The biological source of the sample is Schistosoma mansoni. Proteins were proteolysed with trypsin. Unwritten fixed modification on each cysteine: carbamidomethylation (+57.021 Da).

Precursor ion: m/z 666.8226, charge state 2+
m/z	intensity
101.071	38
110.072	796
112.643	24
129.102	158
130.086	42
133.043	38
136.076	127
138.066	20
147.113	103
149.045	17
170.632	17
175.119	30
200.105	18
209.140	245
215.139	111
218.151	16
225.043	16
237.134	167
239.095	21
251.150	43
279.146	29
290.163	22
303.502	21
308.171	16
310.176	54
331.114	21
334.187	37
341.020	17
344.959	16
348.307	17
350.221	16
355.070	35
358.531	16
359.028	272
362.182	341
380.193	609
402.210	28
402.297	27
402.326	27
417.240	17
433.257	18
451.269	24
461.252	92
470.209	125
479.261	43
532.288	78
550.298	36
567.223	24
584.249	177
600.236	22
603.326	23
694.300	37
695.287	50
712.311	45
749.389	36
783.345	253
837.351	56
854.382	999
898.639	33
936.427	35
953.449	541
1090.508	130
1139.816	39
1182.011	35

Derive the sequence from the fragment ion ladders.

A precursor at m/z 666.8226 with charge 2+ means a neutral mass of 1331.631 Da.

From a start of water plus a proton (19.018), the y ions read from the C-terminal end:
y1 147.113: +128.095 = K
y2 310.176: +163.063 = Y
y3 470.209: +160.033 = C(+57.02)
y4 584.249: +114.040 = N
y5 712.311: +128.062 = Q
y6 783.345: +71.034 = A
y7 854.382: +71.037 = A
y8 953.449: +99.067 = V
y9 1090.508: +137.059 = H
Gap from the last y ion to MH+: 242.13 = perhaps E + L/I, or K + N (order unknown)

b series | from N-terminus | start H+ (1.007):
b 380.193: +379.186 = a gap that this step does not resolve
b 479.261: +99.068 = V
b 550.298: +71.037 = A
b 749.389: +199.091 = perhaps A + Q (order unknown)

From these steps alone: (242.13 Da)HVAAQNCYK.

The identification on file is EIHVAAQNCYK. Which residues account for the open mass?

EI weighs 242.127, for the gap of 242.13.
Peptide mass: 1331.629 Da (calculated).

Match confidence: 0.99
Peak identities: 101.071: imm. Q; 110.072: imm. H; 129.102: y1-H2O; 130.086: y1-NH3; 133.043: imm. C(cam); 136.076: imm. Y; 147.113: y1; 200.105: int. AQ; 209.140: int. HV-CO; 215.139: a2; 237.134: int. HV; 251.150: int. IH; 308.171: int. HVA; 310.176: y2; 350.221: int. IHV; 362.182: b3-H2O; 380.193: b3; 451.269: a4; 461.252: b4-H2O; 470.209: y3; 479.261: b4; 532.288: b5-H2O; 550.298: b5; 567.223: y4-NH3; 584.249: y4; 603.326: b6-H2O; 695.287: y5-NH3; 712.311: y5; 749.389: b7; 783.345: y6; 837.351: y7-NH3; 854.382: y7; 936.427: y8-NH3; 953.449: y8; 1090.508: y9